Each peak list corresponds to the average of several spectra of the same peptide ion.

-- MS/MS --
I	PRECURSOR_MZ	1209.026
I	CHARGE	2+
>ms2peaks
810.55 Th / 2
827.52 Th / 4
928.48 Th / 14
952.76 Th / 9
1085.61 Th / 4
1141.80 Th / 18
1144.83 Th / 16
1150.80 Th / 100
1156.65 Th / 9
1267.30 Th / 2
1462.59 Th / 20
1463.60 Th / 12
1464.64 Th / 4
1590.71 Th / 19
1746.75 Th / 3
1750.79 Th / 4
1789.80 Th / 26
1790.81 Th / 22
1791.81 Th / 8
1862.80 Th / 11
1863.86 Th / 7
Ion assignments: 810.55 b8-NH3 | 827.52 b8 | 928.48 y7 | 1462.59 y11 | 1463.60 y11 13C | 1590.71 y12 | 1750.79 b15-NH3 | 1789.80 y14 | 1790.81 y14 13C
Interpretation: NEGDLVAQKEEFEYDENMEK [60%] / another sequence or form [40%]

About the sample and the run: The origin of the sample is Plasmodium falciparum. Peptides were fragmented with CID. The fragment scans are low resolution (about ±0.5 m/z).